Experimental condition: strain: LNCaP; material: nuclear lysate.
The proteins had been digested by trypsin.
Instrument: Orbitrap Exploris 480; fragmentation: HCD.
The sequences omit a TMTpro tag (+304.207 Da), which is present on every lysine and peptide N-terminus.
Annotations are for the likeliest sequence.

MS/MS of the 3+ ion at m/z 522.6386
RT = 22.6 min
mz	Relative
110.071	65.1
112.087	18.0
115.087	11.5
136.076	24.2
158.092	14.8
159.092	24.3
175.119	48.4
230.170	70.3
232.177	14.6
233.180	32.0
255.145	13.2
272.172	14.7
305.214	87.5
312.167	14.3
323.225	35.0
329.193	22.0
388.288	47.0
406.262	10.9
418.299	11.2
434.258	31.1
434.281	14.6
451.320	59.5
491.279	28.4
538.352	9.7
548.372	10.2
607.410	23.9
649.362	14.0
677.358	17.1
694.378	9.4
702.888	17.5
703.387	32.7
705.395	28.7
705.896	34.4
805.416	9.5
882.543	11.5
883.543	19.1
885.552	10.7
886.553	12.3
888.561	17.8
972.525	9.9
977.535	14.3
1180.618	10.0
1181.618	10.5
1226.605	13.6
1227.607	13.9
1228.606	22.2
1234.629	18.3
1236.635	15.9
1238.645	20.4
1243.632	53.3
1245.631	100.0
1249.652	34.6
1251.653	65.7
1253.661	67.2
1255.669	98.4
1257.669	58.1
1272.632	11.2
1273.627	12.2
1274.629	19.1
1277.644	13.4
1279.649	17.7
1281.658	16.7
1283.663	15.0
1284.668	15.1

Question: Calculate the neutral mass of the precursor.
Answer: The neutral mass is 1564.894 Da, from (m/z − 1.00728) × 3.

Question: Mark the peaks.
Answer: y_1 at 175.119, y_2 at 272.172, y_3 at 329.193, b_1 at 434.258, b_2 at 491.279, b_3 at 677.358, b_4 at 805.416, y_1-NH3 at 158.092, y_2-NH3 at 255.145, y_3-NH3 at 312.167, a_1 at 406.262, a_3 at 649.362, imm(R-NH3) at 112.087, imm(W) at 159.092, intact tag at 305.214

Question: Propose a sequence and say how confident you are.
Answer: EGWQKGPR
Est. probability: 99%

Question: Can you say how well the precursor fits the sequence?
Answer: The mass error is -2.0 ppm, as the calculated m/z is 522.6396.

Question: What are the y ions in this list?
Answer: y1, y2 and y3.